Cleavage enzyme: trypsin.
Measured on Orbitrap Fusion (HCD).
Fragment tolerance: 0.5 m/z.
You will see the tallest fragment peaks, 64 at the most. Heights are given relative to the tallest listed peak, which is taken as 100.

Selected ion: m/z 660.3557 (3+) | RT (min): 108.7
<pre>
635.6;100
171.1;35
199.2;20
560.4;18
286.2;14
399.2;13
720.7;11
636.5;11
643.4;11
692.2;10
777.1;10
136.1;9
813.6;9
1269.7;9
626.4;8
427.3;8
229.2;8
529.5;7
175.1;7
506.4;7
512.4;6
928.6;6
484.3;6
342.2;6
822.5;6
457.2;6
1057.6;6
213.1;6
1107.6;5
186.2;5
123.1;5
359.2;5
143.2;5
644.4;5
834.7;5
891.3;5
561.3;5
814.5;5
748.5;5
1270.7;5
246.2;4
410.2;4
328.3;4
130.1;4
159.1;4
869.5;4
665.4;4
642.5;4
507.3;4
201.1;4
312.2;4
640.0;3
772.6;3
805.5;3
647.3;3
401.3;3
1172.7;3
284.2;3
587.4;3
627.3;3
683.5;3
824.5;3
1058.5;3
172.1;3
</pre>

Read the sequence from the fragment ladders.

The precursor is at m/z 660.3557, its charge is 3+, and its neutral mass is 1978.045 Da.

The y series goes from the C-terminus, and its starting value is water plus a proton (19.018):
y1 175.1: +156.1 = R
y2 246.2: +71.1 = A
y3 359.2: +113.0 = L/I
y4 506.4: +147.2 = F
y5 643.4: +137.0 = H
y7 813.6: +170.2 = a gap that could be A + V, or G + L/I
y8 928.6: +115.0 = D
y9 1057.6: +129.0 = E
y10 1172.7: +115.1 = D
y11 1269.7: +97.0 = P
Final y -> MH+: 709.4 = residues not identified by this step

For the b series, read from the N-terminus and start from a proton (1.007):
b2 199.2: +198.2 = a gap that could be P + T, or V + V
b3 312.2: +113.0 = L/I
b4 427.3: +115.1 = D

The complement of y 1269.7 lies 283.1 from b 427.3: a gap that could be P + W

Result: <198.2>LD<283.1>PDED<170.2>HFLAR, incomplete where a mass is shown. L is written for L/I.

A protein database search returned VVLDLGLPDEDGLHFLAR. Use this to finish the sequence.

Gap 198.2 -> VV (198.137)
Gap 283.1 -> LGL (283.190)
Gap 170.2 -> GL (170.106)
Total: 1978.052 Da calculated, 1978.045 Da from the precursor.

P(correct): 99%
Matched peaks: 171.1 [a2+], 175.1 [y1+], 199.2 [b2+], 229.2 [y2-NH3+], 246.2 [y2+], 312.2 [b3+], 342.2 [y3-NH3+], 359.2 [y3+], 399.2 [a4+], 427.3 [b4+], 506.4 [y4+], 529.5 [y9++], 626.4 [y5-NH3+ or y11-H2O++], 635.6 [y11++], 643.4 [y5+], 644.4 [y5+ isotope], 692.2 [y12++], 720.7 [y13++], 777.1 [y14++], 813.6 [y7+], 814.5 [y7+ isotope], 834.7 [y15++], 928.6 [y8+], 1057.6 [y9+], 1058.5 [y9+ isotope], 1172.7 [y10+], 1269.7 [y11+], 1270.7 [y11+ isotope]